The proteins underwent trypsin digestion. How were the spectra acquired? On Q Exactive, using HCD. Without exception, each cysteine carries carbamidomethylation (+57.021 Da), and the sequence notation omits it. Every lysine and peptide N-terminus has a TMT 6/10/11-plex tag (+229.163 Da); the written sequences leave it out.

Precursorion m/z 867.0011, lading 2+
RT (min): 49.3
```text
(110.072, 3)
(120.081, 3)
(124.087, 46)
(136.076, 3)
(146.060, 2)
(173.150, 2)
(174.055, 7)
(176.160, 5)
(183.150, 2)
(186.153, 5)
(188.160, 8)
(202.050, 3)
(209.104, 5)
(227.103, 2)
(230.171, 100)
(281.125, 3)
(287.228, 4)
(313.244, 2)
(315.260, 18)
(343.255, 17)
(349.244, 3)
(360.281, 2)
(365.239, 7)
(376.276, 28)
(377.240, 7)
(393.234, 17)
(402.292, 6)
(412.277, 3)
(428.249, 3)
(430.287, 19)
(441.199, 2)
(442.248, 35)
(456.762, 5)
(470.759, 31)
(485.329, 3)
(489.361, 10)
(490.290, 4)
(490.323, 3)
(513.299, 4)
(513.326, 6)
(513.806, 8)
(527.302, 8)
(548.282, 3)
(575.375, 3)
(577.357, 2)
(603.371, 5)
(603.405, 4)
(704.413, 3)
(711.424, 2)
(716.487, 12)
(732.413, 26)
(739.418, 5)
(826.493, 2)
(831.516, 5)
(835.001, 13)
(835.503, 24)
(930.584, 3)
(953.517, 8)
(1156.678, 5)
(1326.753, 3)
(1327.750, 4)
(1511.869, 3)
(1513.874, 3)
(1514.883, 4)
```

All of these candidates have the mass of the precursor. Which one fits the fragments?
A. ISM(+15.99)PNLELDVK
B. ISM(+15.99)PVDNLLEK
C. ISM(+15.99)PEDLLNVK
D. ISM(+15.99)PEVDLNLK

D, peptide ISM(+15.99)PEVDLNLK.

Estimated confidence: high
Ion assignments: 230.17 -> tag ion; 315.26 -> a1; 343.26 -> b1; 376.28 -> y1; 402.29 -> a2; 412.28 -> b2-H2O; 430.29 -> b2; 441.20 -> internal PEVD; 489.36 -> y2; 513.33 -> b3-CH4SO; 603.41 -> y3; 716.49 -> y4; 739.42 -> b5-CH4SO; 831.52 -> y5; 835.00 -> precursor-CH4SO++; 835.50 -> precursor-CH4SO++ iso1; 930.58 -> y6; 953.52 -> b7-CH4SO; 1156.68 -> y8; 1326.75 -> y10-CH4SO; 1327.75 -> y10-CH4SO iso1